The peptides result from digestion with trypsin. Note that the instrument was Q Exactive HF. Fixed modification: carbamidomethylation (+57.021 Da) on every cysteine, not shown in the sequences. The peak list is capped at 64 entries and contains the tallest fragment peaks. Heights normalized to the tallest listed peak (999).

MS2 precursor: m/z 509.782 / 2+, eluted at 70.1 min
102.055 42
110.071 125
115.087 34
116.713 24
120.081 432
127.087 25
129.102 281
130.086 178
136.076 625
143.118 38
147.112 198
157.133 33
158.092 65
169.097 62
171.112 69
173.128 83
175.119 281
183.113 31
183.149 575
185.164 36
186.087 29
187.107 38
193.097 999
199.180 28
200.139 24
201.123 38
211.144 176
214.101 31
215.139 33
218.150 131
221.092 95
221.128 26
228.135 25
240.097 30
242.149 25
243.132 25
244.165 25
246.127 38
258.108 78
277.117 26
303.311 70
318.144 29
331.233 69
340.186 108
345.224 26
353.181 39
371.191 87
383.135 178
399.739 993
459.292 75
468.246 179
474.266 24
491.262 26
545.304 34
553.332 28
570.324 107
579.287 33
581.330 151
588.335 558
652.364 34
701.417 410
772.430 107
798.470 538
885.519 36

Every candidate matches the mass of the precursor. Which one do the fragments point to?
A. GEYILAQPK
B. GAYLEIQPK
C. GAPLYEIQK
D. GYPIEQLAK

It's D: GYPIEQLAK. Count the b and y ions that match: 2 for A, 2 for B, 1 for C and 10 for D.

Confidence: very high, 99%
Fragment matches:
- 147.112: y1 +K
- 218.150: y2 +A
- 331.233: y3 +L
- 459.292: y4 +Q
- 588.335: y5 +E
- 701.417: y6 +I
- 798.470: y7 +P
- 399.739: y7^2
- 221.092: b2 +GY
- 318.144: b3 +P
- 129.102: y1-18
- 130.086: y1-17
- 200.139: y2-18
- 201.123: y2-17
- 570.324: y5-18
- 193.097: a2
- 183.149: internal PI-28
- 211.144: internal PI
- 215.139: internal IE-28
- 240.097: internal EQ-18
- 242.149: internal QL
- 243.132: internal IE
- 258.108: internal EQ
- 340.186: internal PIE
- 353.181: internal IEQ-18
- 371.191: internal IEQ
- 468.246: internal PIEQ
- 581.330: internal PIEQL
- 652.364: internal PIEQLA
- 102.055: imm(E)
- 136.076: imm(Y)
Probable co-eluting peptide: FNAGDHLGAVAEVAR/3 at m/z 509.60, with y1 175.119, y3 345.224, y4 474.266, y5 545.304, y8 772.430, y9 885.519